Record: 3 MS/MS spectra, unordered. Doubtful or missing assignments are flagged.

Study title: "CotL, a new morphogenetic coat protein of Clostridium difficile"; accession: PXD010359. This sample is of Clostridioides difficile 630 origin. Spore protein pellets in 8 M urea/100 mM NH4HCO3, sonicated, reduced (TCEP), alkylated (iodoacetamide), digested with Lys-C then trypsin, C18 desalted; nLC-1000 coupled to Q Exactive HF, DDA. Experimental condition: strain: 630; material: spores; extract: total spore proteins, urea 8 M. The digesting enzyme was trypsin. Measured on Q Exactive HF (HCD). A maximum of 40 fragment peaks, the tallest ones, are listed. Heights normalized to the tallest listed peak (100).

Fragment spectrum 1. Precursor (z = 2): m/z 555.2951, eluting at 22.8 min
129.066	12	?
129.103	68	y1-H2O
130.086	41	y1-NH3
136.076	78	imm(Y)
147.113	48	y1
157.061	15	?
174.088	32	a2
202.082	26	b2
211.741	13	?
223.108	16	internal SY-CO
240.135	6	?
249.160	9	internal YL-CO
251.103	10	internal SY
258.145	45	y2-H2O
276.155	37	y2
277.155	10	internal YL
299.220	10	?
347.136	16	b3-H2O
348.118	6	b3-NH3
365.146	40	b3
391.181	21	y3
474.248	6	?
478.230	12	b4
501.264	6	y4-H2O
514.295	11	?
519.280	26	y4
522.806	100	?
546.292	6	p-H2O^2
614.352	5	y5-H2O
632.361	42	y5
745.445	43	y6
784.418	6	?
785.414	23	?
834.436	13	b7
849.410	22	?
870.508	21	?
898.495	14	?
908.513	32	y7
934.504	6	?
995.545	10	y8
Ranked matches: {"NSYLIKDEK": "99%"}
Mass error: -0.7 ppm; Protein: Anaerobic nitric oxide reductase flavorubredoxin (FlRd) (FlavoRb) (norV, Q18B19); Order taken from the database: none

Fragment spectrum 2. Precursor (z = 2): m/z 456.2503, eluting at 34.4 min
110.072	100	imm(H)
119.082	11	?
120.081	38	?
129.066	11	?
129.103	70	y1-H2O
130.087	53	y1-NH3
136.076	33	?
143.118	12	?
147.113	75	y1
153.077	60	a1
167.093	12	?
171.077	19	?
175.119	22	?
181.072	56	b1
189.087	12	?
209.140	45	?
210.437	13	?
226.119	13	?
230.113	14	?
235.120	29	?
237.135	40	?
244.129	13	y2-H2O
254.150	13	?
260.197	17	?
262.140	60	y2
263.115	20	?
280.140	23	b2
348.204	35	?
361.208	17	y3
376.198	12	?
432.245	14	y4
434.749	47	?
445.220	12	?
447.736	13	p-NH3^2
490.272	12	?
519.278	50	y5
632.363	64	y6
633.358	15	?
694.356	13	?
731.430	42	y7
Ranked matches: {"[+43.0058]-HVLSAVDK": "90%"}
Mass error: -1.3 ppm; Protein: Anaerobic nitric oxide reductase flavorubredoxin (FlRd) (FlavoRb) (norV, Q18B19); Order taken from the database: none

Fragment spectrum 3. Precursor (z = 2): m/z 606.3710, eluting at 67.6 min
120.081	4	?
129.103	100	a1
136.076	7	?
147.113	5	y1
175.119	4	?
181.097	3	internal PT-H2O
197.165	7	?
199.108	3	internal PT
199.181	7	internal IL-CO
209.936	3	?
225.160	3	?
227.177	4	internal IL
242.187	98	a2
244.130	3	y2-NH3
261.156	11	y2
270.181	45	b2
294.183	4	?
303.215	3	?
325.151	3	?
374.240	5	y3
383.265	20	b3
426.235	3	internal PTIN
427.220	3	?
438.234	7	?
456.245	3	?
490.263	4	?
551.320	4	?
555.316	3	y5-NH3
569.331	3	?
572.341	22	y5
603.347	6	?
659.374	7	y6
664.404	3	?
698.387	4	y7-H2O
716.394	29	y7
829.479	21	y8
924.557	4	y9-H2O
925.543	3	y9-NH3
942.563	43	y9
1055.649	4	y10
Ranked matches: {"[+57.0215]-VILLGSPTINK": "80%"}